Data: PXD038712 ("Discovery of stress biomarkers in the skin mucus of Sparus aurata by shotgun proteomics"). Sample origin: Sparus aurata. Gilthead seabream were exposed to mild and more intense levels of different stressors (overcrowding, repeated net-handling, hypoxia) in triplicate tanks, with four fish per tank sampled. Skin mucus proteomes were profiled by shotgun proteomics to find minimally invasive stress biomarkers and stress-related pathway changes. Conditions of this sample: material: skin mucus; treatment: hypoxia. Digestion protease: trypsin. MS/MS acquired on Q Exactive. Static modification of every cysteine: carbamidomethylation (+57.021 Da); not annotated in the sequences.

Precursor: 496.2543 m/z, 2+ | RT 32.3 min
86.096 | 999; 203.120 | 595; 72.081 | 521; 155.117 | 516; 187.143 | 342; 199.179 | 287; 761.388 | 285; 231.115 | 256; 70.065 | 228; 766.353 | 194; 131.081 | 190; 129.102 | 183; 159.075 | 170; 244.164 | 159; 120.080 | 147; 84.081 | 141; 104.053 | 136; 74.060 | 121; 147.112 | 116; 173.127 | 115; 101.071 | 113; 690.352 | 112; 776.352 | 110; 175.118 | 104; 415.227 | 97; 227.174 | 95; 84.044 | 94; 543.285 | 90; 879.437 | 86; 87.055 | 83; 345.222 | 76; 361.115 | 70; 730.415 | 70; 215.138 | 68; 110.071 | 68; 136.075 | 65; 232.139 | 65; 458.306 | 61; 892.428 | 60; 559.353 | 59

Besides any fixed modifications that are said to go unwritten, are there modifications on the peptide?
No, there is none to report.

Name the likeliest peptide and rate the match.
VMAFQGNPK
Estimated confidence: confident

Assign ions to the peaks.
70.065 [P immonium]; 72.081 [V immonium]; 84.044 [Q-NH3 immonium]; 84.081 [K-NH3 immonium]; 87.055 [N immonium]; 101.071 [Q immonium]; 104.053 [M immonium]; 120.080 [F immonium]; 129.102 [y1-H2O]; 147.112 [y1]; 203.120 [a2]; 231.115 [b2]; 244.164 [y2]; 415.227 [y4]; 543.285 [y5]; 690.352 [y6]; 761.388 [y7]; 892.428 [y8]